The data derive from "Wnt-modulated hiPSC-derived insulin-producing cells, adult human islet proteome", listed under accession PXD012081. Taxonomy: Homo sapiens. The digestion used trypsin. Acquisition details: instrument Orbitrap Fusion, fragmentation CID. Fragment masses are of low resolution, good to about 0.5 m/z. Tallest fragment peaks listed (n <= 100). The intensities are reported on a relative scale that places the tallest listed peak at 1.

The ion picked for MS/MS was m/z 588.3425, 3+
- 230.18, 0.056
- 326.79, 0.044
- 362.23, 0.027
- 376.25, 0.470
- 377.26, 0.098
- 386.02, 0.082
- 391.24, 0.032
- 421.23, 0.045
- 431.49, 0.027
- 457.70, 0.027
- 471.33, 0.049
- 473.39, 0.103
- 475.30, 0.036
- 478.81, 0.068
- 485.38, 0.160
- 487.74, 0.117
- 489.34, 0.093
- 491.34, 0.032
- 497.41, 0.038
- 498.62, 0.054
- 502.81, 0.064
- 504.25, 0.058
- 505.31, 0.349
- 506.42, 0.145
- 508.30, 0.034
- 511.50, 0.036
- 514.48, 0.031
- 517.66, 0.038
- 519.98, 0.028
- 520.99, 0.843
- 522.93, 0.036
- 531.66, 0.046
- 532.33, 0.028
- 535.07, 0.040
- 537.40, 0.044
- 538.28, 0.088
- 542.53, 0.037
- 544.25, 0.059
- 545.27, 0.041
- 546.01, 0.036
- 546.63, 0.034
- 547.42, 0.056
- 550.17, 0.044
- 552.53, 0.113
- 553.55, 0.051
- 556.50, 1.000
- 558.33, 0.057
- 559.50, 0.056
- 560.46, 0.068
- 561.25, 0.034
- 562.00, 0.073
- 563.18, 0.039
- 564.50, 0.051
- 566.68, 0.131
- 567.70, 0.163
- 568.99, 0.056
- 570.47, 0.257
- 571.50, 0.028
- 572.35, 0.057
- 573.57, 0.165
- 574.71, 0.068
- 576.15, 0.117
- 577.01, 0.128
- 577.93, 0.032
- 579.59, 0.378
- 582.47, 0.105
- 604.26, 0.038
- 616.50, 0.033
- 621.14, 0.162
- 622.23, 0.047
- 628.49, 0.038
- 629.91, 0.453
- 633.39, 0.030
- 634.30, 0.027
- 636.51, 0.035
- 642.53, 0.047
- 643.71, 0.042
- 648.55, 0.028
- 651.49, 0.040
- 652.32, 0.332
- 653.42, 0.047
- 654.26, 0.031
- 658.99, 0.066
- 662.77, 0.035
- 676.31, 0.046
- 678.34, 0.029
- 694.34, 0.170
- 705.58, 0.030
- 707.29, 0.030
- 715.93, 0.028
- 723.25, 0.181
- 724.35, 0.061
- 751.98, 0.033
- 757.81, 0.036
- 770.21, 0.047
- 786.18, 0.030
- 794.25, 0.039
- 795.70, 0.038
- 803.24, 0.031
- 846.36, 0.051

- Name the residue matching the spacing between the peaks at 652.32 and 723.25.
  The gap is 70.93, which matches alanine (A), residue mass 71.04.

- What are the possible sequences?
  #1 [+229.1629]-DALLQAQAAFEK[+229.1629] | 0.99

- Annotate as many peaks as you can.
  556.50 b9^2
520.99 b8^2
376.25 y1
629.91 b10^2
505.31 y2
652.32 y3
723.25 y4
694.34 b11^2
485.38 b7^2
506.42 y2+i
582.47 precursor-H2O^3
377.26 y1+i
724.35 y4+i
653.42 y3+i

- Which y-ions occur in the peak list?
  y1, y2, y3 and y4.